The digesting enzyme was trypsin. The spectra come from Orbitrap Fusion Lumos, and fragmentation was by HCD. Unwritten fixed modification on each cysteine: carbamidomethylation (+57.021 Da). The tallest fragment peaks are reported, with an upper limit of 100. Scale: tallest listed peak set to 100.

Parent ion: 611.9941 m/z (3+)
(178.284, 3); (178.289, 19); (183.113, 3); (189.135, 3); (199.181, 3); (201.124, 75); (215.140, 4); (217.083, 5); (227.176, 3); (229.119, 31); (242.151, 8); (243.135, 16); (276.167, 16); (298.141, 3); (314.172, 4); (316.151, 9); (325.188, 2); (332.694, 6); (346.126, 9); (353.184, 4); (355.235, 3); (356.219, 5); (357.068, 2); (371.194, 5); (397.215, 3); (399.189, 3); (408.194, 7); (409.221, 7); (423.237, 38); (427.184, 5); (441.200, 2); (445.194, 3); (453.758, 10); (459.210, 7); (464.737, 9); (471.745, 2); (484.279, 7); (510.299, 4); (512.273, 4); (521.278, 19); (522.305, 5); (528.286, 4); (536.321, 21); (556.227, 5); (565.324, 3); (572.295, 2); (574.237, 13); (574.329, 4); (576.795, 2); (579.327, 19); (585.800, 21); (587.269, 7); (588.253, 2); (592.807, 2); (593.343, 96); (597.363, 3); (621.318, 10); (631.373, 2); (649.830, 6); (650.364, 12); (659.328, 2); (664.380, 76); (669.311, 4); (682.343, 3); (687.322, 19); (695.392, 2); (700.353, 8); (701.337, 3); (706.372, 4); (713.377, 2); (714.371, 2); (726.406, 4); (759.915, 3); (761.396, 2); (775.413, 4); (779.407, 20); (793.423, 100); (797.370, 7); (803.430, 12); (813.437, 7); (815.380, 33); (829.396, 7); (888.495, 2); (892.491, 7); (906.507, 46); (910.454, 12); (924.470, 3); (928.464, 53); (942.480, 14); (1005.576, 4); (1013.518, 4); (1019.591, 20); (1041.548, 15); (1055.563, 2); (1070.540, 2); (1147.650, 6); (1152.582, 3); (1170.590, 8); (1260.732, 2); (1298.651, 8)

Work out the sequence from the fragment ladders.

Precursor m/z = 611.9941, charge = 3+, neutral mass = 1832.960 Da.

Reading from the C-terminal end, the y series starts at water plus a proton (19.018):
y 189.135: +170.117 = a gap (could be A + V, or G + L/I, in either order)
y 276.167: +87.032 = S
y 423.237: +147.070 = F
y 536.321: +113.084 = L/I
y 593.343: +57.022 = G
y 664.380: +71.037 = A
y 793.423: +129.043 = E
y 906.507: +113.084 = L/I
y 1019.591: +113.084 = L/I
y 1147.650: +128.059 = Q
y 1260.732: +113.082 = L/I
Last y ion to whole peptide (MH+): 573.24 = a gap, not read here

b series read N-terminus first; origin at a proton (1.007):
b2 229.119: +228.112 = a gap (could be D + L/I, or E + V, or M + P, in either order)
b3 316.151: +87.032 = S
b4 445.194: +129.043 = E
b5 574.237: +129.043 = E
b6 687.322: +113.085 = L/I
b7 815.380: +128.058 = Q
b8 928.464: +113.084 = L/I
b9 1041.548: +113.084 = L/I
b10 1170.590: +129.042 = E
b 1298.651: +128.061 = a gap (could be Q, or A + G, in either order)

What the steps support is <228.112>SEELQLLEAGLFS<170.117>; they leave the rest open. Any L could be I.

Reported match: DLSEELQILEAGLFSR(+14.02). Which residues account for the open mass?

228.112 = DL (calculated 228.111)
170.117 = R(+14.02) (calculated 170.117)
Its calculated mass is 1832.952 Da, and the precursor gives 1832.960.

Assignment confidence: 90%
Peak assignments:
- y(7), 793.42
- y(5), 593.34
- y(6), 664.38
- a(2), 201.12
- b(8), 928.46
- y(8), 906.51
- y(3), 423.24
- b(7), 815.38
- b(2), 229.12
- y(4), 536.32
- y(9), 1019.59
- b(6), 687.32
- y(2), 276.17
- int EL, 243.14
- b(9), 1041.55
- b(5), 574.24
- b(8)-H2O, 910.45
- y(14)(2+), 803.43
- y(8)(2+), 453.76
- b(3), 316.15
- int SEE, 346.13
- b(10), 1170.59
- b(12), 1298.65
- int LQ, 242.15
- int LSEE, 459.21
- int ELQI, 484.28
- b(7)-H2O, 797.37
- y(10), 1147.65
- y(6)(2+), 332.69
- int ELQ, 371.19
- b(5)-H2O, 556.23
- int SE, 217.08
- int ILE, 356.22
- b(4)-H2O, 427.18
- y(7)-H2O, 775.41
- y(9)(2+), 510.30
- int ELQ-H2O, 353.18
- int EL-CO, 215.14
- int LEA, 314.17
- b(6)-H2O, 669.31
- y(10)(2+), 574.33
- int IL, 227.18
- b(4), 445.19
- y(1), 189.14
- int LQI, 355.24
- b(10)-H2O, 1152.58
- int IL-CO, 199.18
- y(10)-H2O(2+), 565.32
- y(7)(2+), 397.22
- y(13)(2+), 759.92
- b(3)-H2O, 298.14
- y(8)-H2O, 888.50
- a(6), 659.33
- y(12)(2+), 695.39
- y(11), 1260.73